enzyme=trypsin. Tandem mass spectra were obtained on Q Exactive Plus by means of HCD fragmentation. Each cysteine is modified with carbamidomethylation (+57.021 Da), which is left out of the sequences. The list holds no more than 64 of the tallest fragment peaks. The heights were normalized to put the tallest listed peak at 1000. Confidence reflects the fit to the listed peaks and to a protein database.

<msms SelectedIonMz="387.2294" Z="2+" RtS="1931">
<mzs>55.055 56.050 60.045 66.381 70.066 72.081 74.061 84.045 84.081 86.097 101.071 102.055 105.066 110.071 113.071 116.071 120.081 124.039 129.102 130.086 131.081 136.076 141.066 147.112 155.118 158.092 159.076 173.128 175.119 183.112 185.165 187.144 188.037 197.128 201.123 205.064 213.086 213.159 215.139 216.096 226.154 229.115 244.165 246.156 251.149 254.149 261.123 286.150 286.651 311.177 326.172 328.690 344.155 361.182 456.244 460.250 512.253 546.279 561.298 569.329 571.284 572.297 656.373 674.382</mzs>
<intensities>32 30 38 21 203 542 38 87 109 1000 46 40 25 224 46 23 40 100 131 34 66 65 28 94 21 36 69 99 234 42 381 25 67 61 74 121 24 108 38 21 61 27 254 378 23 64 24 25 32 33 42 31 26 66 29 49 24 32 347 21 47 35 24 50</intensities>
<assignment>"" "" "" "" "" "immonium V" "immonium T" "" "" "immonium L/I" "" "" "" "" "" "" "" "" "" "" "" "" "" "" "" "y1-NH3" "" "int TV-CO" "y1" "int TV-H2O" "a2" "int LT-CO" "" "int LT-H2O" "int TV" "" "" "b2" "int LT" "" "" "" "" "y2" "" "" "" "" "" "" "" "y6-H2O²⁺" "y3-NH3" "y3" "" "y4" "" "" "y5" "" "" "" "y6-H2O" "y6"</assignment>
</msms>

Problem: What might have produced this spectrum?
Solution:
  VLTVDAR (0.85)
  VITVDAR (0.15)
Leucine and isoleucine cannot be told apart here.

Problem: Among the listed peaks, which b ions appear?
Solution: b2.

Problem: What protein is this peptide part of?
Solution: sn-1-specific diacylglycerol lipase ABHD11 (Abhd11, Q8K4F5), residues 89 to 95 (shared; other genes: 2).

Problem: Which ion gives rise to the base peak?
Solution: The identity of the m/z 86.097 peak is immonium L/I: the immonium ion of leucine or isoleucine.